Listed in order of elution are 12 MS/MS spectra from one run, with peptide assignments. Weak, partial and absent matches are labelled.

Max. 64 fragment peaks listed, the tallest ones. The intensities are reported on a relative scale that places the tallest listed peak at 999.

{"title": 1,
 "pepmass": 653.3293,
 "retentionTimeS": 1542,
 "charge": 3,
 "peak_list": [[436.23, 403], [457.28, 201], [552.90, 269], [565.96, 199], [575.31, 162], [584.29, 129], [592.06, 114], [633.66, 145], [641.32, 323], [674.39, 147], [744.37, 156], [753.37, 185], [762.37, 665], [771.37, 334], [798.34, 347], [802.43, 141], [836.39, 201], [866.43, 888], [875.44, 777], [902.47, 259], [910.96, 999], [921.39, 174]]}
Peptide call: HAQVPEEARELEKELR with an aluminium ion in place of three protons (+23.958 Da) (unlocalised), uncertain
Peak assignments:
910.96  y15^2+
866.43  y14-18^2+
875.44  y14^2+
762.37  b13-18^2+
436.23  b4
771.37  b13^2+
753.37  y12-17^2+
674.39  y5

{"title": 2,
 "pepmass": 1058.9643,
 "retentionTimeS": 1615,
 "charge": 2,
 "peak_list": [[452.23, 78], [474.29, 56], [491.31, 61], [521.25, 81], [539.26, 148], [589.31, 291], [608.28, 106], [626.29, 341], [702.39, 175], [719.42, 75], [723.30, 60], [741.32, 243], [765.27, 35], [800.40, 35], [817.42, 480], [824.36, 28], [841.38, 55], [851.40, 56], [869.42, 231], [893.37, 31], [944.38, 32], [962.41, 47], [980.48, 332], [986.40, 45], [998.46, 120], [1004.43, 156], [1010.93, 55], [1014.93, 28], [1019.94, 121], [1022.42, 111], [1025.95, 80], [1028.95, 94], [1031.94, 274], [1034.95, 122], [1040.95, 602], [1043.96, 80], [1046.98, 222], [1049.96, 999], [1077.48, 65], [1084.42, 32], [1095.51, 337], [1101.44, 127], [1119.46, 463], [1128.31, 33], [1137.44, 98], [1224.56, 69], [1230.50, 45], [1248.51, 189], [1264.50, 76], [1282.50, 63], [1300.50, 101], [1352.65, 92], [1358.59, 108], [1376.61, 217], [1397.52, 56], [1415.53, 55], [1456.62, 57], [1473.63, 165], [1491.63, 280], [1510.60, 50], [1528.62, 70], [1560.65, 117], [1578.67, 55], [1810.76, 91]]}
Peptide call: RIGFDLDYDEKDSSYNR with an aluminium ion in place of three protons (+23.958 Da); the site is not settled, probable
Peak assignments:
1049.96  precursor-18^2+
817.42  b7
1119.46  b9
626.29  y5
980.48  b8
589.31  b5
1491.63  b12
741.32  y6
869.42  y7
1376.61  b11
1248.51  b10
702.39  b6
1473.63  b12-18
539.26  y4
998.46  y8
1560.65  b13-18
1358.59  b11-18
608.28  y5-18
1300.50  y10
1137.44  y9
1810.76  b15-18
521.25  y4-18
452.23  y3
1528.62  y12
1282.50  y10-18
723.30  y6-18
474.29  b4
1397.52  y11-18
851.40  y7-18
1578.67  b13
1415.53  y11
1510.60  y12-18
1230.50  b10-18

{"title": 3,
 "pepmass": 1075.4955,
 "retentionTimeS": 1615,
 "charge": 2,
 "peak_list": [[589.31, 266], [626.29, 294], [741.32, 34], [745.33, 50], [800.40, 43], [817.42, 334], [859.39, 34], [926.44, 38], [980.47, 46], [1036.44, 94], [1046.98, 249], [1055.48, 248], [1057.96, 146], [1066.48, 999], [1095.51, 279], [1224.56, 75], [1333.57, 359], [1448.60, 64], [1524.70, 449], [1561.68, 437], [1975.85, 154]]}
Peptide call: RIGFDLDYDEK[Carbamidomethyl]DSSYNR, favoured; else RIGFDLDYDEKD[Carbamidomethyl]SSYNR, outside chance
Peak assignments (best match):
1524.70  b12
1561.68  y12
1333.57  y10
817.42  b7
626.29  y5
1095.51  b9
589.31  b5
1055.48  y8
1224.56  b10
1448.60  y11
800.40  b7-17
926.44  y7
741.32  y6

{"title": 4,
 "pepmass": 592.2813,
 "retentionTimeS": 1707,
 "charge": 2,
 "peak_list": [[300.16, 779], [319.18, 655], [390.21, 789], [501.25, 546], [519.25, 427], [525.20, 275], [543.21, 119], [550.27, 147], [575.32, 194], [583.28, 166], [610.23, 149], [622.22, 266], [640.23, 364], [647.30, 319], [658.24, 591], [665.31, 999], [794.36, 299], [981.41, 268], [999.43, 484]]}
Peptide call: AIDLIDEAGSR with an aluminium ion in place of three protons (+23.958 Da); the site is not settled, probable
Peak assignments:
665.31  b6
390.21  y4
300.16  b3
319.18  y3
658.24  y6
501.25  y5-18
999.43  y9
519.25  y5
640.23  y6-18
647.30  b6-18
794.36  b7
981.41  y9-18
583.28  precursor-18^2+

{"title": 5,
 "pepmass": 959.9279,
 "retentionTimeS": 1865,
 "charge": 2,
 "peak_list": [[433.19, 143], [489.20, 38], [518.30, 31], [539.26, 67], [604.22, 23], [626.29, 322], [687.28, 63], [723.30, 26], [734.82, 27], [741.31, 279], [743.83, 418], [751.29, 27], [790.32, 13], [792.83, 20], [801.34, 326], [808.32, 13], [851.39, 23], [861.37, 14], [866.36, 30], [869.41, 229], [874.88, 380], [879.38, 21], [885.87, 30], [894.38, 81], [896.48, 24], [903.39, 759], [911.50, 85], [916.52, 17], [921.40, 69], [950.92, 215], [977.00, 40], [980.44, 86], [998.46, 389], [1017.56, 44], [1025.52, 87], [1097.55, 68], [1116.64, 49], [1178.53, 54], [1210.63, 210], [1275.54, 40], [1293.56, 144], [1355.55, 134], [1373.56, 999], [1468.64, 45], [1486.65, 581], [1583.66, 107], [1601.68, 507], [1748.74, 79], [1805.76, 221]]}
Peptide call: IGFDLD[Dehydrated]YDEKDSSYNR, uncertain; else IGFDLDYD[Dehydrated]EKDSSYNR, uncertain
Peak assignments (best match):
1373.56  y11
903.39  y15^2+
1486.65  y12
1601.68  y13
743.83  y12^2+
998.46  y8
874.88  y14^2+
801.34  y13^2+
626.29  y5
741.31  y6
869.41  y7
1805.76  y15
950.92  precursor-18^2+
1293.56  b11
1355.55  y11-18
1583.66  y13-18
980.44  y8-18
894.38  y15-18^2+
1748.74  y14
921.40  b8
539.26  y4
687.28  y11^2+
1178.53  b10
1468.64  y12-18
1275.54  b11-18
489.20  int. DLD[Dehydrated]Y
866.36  y14-17^2+
734.82  y12-18^2+
723.30  y6-18
851.39  y7-18
792.83  y13-17^2+

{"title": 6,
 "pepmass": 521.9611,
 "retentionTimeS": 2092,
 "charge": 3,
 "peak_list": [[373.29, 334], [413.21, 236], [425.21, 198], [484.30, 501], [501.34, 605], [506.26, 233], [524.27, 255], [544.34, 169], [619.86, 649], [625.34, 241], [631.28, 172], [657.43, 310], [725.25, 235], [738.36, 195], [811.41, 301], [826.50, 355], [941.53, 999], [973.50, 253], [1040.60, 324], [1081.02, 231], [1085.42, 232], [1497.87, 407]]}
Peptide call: VPEPTVDE[Dehydrated]TIQILK, outside chance; else VPEPTVDET[Dehydrated]IQILK, outside chance; else VPEPTVD[Dehydrated]ETIQILK, outside chance
Peak assignments (best match):
941.53  y8
619.86  y11^2+
501.34  y4
826.50  y7
373.29  y3
1040.60  y9
524.27  b5
506.26  b5-18
425.21  int. PEPT
738.36  b7

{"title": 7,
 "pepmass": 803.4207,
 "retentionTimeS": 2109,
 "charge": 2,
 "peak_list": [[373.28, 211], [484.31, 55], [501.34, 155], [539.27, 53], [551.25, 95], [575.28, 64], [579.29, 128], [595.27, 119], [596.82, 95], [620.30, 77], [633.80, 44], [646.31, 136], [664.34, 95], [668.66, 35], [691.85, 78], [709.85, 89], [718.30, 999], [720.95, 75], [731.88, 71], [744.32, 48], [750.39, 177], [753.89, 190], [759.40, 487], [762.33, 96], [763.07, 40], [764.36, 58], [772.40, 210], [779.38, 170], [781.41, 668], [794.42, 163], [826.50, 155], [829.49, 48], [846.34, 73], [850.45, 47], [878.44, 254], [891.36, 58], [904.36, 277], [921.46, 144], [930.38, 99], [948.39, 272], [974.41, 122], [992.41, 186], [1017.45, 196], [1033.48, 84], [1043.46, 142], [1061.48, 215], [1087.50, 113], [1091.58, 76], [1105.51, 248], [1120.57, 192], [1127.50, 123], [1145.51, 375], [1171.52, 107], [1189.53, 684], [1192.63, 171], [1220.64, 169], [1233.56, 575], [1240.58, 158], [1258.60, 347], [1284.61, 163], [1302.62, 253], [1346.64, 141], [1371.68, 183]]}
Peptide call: VPEPTVDETIQILK and an aluminium ion in place of three protons (+23.958 Da), position not fixed by the fragments, probable
From protein: Chaperone protein ClpC1, chloroplastic (CLPC1, Q9FI56)
Position in protein: 433-446
Peak assignments:
1233.56  b11
1105.51  b10
373.28  y3
753.89  y13^2+
992.41  b9
794.42  precursor-18^2+
826.50  y7-18
501.34  y4
1346.64  b12
974.41  b9-18
1087.50  b10-18
762.33  b7
891.36  b8
484.31  y4-17
744.32  b7-18

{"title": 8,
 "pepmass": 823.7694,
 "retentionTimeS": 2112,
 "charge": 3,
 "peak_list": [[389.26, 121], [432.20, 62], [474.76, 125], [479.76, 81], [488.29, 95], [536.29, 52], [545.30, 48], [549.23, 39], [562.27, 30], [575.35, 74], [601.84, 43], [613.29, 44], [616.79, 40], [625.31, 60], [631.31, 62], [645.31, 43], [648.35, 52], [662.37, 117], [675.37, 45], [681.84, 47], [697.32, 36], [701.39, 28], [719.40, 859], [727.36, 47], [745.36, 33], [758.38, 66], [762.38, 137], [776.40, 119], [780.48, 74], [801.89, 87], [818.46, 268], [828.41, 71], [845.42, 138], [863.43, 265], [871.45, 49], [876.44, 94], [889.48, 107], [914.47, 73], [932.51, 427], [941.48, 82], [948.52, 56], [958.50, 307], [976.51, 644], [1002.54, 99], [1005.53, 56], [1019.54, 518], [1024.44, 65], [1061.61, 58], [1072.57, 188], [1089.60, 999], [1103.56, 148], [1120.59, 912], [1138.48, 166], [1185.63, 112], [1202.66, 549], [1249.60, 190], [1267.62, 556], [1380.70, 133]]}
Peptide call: TVDFK[Carbamidomethyl]NTLLIM[Oxidation]TSNVGSSVIEK, uncertain; else TVD[Carbamidomethyl]FKNTLLIM[Oxidation]TSNVGSSVIEK, outside chance
Peak assignments (best match):
1089.60  b9
1120.59  y11
719.40  y7
976.51  b8
1267.62  y12
1019.54  y10
932.51  y9
958.50  b8-18
818.46  y8
863.43  b7
1249.60  y12-18
1072.57  b9-17
1103.56  y11-17
845.42  b7-18
762.38  b6
1380.70  y13
662.37  y6
479.76  b8-18^2+
575.35  y5
631.31  b5-17
625.31  y12-18^2+
1061.61  a9
948.52  a8
536.29  b9-18^2+
545.30  b9^2+
675.37  b11^2+
601.84  b10^2+
701.39  y7-18

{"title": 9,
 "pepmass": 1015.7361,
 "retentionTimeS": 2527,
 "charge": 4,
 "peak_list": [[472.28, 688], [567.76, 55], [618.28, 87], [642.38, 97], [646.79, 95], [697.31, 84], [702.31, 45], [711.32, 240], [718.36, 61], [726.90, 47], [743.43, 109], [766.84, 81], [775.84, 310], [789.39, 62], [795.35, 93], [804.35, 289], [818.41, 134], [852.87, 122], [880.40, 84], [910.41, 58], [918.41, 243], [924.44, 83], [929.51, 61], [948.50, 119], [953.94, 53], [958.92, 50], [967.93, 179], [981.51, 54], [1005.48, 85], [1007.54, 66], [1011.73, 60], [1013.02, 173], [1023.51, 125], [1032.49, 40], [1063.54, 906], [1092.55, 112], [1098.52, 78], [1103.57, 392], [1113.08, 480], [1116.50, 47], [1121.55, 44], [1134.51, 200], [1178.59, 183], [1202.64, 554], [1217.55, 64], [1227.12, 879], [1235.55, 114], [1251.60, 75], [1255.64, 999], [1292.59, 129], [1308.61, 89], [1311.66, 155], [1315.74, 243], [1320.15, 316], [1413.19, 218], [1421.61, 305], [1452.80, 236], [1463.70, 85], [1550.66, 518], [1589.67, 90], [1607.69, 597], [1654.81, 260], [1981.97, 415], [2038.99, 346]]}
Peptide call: GK[Carbamidomethyl]EMSKAESETGEEGPMVTESDIQHIVSSWTGIPVEK, outside chance; else GKEMSK[Carbamidomethyl]AESETGEEGPMVTESDIQHIVSSWTGIPVEK, outside chance; else GKE[Carbamidomethyl]MSKAESETGEEGPMVTESDIQHIVSSWTGIPVEK, outside chance; else GKEM[Carbamidomethyl]SKAESETGEEGPMVTESDIQHIVSSWTGIPVEK, outside chance
Peak assignments (best match):
1255.64  y23^2+
1063.54  y19^2+
1227.12  y22^2+
472.28  y4
1607.69  b15
1202.64  y11
1550.66  b14
1113.08  y20^2+
1103.57  y10
1320.15  y24^2+
775.84  b14^2+
1421.61  b13
804.35  b15^2+
1315.74  y12
711.32  b13^2+
1452.80  y13
1413.19  y26^2+
1134.51  b10
1178.59  y21^2+
967.93  b18^2+
1013.02  y18^2+
1311.66  y24-17^2+
818.41  y22^3+
1292.59  b12
852.87  b16^2+
948.50  y17^2+
1235.55  b11
743.43  y7
642.38  y6
646.79  b12^2+
795.35  b15-18^2+
1589.67  b15-18
618.28  b11^2+
1463.70  y27^2+
1005.48  b9
766.84  b14-18^2+
1217.55  b11-18
789.39  b7
929.51  y8
718.36  b6
567.76  b10^2+
958.92  b18-18^2+
726.90  y13^2+
1116.50  b10-18
702.31  b13-18^2+

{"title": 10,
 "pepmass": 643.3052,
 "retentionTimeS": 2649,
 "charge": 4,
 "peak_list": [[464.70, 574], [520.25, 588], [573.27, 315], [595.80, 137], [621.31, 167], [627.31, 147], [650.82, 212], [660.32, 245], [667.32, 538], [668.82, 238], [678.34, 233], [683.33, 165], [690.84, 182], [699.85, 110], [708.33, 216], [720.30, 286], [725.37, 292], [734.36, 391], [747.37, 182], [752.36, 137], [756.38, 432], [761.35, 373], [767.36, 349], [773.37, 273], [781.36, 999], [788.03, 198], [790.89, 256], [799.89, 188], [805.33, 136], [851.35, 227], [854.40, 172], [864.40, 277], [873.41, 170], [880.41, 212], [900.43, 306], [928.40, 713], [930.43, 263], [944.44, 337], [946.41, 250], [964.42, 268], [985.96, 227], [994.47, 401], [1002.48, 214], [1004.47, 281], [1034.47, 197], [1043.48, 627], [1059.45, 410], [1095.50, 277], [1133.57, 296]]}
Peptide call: AHPDVFNM[Oxidation]MLQILEDGRLTDSK and an aluminium ion in place of three protons (+23.958 Da), position not fixed by the fragments, uncertain
Peak assignments:
781.36  b7
928.40  b8
520.25  b5
464.70  b8^2+
667.32  b6
756.38  y13^2+
1059.45  b9
573.27  int. PDVFN
720.30  int. PDVFNM[Oxidation]
1004.47  b17^2+
864.40  b8-64
788.03  y20^3+
747.37  y13-18^2+
690.84  y12-18^2+
627.31  y11-17^2+
699.85  y12^2+

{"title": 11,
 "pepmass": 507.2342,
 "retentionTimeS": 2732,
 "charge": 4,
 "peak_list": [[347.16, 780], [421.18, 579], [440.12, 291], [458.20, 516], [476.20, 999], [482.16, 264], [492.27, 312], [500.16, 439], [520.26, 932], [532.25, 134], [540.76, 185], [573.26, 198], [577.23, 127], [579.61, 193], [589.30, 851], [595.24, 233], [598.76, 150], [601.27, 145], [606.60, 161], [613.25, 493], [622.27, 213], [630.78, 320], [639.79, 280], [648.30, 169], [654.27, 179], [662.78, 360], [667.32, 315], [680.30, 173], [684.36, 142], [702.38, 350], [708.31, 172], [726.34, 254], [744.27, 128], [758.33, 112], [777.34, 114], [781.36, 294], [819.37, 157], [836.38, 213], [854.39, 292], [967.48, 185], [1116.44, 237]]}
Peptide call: AHPDVFNM[Oxidation]MLQILEDGR and an aluminium ion in place of three protons (+23.958 Da), position not fixed by the fragments, uncertain; else AHPDVFNMM[Oxidation]LQILEDGR, carrying an aluminium ion in place of three protons (+23.958 Da) at an undetermined site, uncertain
Peak assignments (best match):
520.26  b5
421.18  b4
613.25  y5
500.16  y4
667.32  b6
781.36  b7
854.39  y7
482.16  y4-18
726.34  y6
595.24  y5-18
836.38  y7-18
573.26  int. PDVFN
540.76  y9-18^2+
967.48  y8
680.30  y11^2+
648.30  y11-64^2+

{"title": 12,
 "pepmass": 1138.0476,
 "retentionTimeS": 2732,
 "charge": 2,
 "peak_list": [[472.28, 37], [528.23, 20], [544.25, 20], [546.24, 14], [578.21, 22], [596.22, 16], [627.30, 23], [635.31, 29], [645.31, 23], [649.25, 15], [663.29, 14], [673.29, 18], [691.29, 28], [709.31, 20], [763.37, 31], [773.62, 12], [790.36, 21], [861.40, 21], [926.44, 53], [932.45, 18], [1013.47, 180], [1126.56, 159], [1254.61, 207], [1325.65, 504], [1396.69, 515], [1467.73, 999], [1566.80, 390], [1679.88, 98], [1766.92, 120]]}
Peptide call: YTDESLVAAAQLSYQYISD[Dehydrated]R, favoured; else YTDESLVAAAQLSYQYIS[Dehydrated]DR, outside chance
From protein: Chaperone protein ClpC1, chloroplastic (CLPC1, Q9FI56)
Position in protein: 460-479
Peak assignments (best match):
1467.73  y13
1396.69  y12
1325.65  y11
1566.80  y14
1254.61  y10
1013.47  y8
1126.56  y9
1766.92  y16
1679.88  y15
926.44  y7
763.37  y6
635.31  y5
691.29  b6-18
578.21  b5-18
790.36  b7-18
861.40  b8-18
709.31  b6
932.45  b9-18
596.22  b5

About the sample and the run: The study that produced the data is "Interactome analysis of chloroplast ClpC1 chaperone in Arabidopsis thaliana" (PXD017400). The sample analysed here came from Arabidopsis thaliana. Strep-Tactin XT affinity purification, SDS-PAGE, 6 gel slices per lane, in-gel trypsin digestion, nanoLC C18 100 min gradient, Q Exactive data-dependent MS/MS. The sample: material: rosette leaf, StrepTactin affinity eluate. Digested with trypsin. The mass spectrometer was Q Exactive.